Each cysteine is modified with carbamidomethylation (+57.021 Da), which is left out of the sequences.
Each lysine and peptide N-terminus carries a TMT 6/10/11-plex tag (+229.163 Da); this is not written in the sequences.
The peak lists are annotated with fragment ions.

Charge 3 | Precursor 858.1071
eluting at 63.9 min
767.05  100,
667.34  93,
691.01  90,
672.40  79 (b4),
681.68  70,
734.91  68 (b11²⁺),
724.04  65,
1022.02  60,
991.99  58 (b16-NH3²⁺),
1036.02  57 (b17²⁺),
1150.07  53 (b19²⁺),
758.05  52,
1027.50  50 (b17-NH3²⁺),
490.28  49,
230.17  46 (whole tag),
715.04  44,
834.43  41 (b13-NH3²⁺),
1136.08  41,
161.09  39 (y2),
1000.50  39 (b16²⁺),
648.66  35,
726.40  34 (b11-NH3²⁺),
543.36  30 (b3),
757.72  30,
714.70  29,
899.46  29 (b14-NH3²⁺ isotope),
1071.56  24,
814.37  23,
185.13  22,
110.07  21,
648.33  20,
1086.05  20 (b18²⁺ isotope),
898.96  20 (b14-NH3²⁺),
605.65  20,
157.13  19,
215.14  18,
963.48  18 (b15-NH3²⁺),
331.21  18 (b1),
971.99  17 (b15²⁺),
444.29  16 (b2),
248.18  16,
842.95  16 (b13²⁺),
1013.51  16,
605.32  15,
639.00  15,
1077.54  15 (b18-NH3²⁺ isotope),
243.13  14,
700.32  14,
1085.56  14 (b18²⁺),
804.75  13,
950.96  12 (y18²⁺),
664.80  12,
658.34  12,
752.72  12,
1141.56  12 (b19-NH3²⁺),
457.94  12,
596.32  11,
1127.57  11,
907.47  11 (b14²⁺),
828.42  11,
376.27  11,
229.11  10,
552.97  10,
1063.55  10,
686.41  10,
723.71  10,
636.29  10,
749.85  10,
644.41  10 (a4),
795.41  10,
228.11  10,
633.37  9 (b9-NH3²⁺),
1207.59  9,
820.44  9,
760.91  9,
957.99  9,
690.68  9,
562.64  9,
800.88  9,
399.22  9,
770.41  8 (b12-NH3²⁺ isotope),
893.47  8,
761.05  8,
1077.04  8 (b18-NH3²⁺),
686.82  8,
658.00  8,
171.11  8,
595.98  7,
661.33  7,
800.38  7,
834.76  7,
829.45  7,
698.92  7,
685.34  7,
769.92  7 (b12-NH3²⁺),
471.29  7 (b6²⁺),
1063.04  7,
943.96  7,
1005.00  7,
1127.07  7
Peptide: TLVEIRANRADSEEEGAVELAA (confident, 99%)
Molecular formula: C105[13C]4H183N30[15N]O40
Precursor mass error: -13.5 ppm
Share of listed intensity explained: 38%
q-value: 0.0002
Residues the ladder does not order: I5-R6, A7-D11, S12-E13

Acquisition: Species sampled: Mus musculus. Experimental condition: run type: fraction series; material: striatum; mixed conditions: vehicle + L-dopa and sitagliptin + L-dopa; fraction: fraction 05. Proteins were subjected to digestion with trypsin. How were the spectra acquired? On Orbitrap Exploris 240, using HCD.